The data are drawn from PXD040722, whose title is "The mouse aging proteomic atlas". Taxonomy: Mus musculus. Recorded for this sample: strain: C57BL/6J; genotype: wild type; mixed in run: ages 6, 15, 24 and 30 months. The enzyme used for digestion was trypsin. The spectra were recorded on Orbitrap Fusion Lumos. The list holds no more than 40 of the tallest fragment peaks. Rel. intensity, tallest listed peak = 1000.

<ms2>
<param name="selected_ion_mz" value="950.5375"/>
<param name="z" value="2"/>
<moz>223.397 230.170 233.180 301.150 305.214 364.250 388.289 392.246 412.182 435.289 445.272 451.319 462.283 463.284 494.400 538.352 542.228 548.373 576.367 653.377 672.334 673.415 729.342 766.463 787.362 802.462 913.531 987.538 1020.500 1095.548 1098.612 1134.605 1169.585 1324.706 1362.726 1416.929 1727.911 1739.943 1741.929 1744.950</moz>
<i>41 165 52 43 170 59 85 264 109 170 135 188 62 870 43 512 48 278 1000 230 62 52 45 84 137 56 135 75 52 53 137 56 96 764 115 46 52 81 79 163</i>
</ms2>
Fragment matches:
mz,ion
451.319,y(1) +K(+304.21)
538.352,y(2) +S
653.377,y(3) +D
766.463,y(4) +I
913.531,y(5) +F
1098.612,y(7) +GQ
1324.706,y(9) +PE
392.246,b(1) +(+304.21)-S
463.284,b(2) +A
576.367,b(3) +I
673.415,b(4) +P
802.462,b(5) +E
987.538,b(7) +GQ
1134.605,b(8) +F
1362.726,b(10) +ID
445.272,b(2)-H2O
364.250,a(1)
435.289,a(2)
548.373,a(3)
412.182,PEGQ internal
672.334,PEGQFI internal
305.214,cleaved tag
Assignment: (+304.21)-SAIPEGQFIDSK(+304.21) (0.99)
Mods: a TMTpro tag on the N-terminus and a TMTpro tag on K12; Chemical formula: C73[13C]14H140N16[15N]4O26; Mass error: +0.3 ppm; Matched intensity: 80%; Backbone bonds with an ion: 10 of 11; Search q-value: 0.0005; Observed mass: 1899.060 Da; Order taken from the database: G6-Q7